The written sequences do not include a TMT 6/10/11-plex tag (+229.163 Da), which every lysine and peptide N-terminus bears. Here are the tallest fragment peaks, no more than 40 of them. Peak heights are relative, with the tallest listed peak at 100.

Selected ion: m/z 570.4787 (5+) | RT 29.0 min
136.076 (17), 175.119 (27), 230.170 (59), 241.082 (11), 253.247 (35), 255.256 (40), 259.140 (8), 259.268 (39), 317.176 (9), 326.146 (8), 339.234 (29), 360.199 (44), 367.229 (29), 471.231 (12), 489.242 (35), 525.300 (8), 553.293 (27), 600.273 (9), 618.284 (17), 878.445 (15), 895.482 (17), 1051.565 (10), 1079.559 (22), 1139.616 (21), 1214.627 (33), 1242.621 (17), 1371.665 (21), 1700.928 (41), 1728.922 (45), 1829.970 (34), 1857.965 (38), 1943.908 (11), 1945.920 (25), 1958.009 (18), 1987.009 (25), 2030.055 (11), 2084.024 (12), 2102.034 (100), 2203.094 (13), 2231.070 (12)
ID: HGEWRPSYEKEEDEEEGQR
How sure: 0.99
Modifications: only the fixed ones
Elemental formula: C116[13C]8H184N32[15N]2O43
Calculated mass: 2847.3466 Da
Explained intensity: 76%
Bond coverage: 14 of 18
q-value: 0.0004
Stretches of unproven order: G2-E3, W4-R5, P6-S7, G17-Q18
Matched peaks: 2102.03 b13, 230.17 tag ion, 1728.92 b10, 360.20 y3, 1700.93 a10, 1857.97 b11, 489.24 y4, 1829.97 a11, 1214.63 a8, 339.23 a1, 367.23 b1, 553.29 b3, 175.12 y1, 1987.01 b12, 1079.56 b7, 1371.67 b9, 618.28 y5, 1242.62 b8, 895.48 b5, 136.08 imm. Y, 878.45 b5-NH3, 2203.09 a14, 471.23 y4-H2O, 2231.07 b14, 2084.02 b13-H2O, 1051.57 a7, 600.27 y5-H2O, 525.30 a3

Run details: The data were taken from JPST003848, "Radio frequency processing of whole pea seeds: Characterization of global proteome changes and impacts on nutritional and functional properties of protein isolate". Sample from Lathyrus oleraceus subsp. oleraceus. The sample: material: seed protein isolate. Protein cleavage by trypsin. Spectrometer: Q Exactive.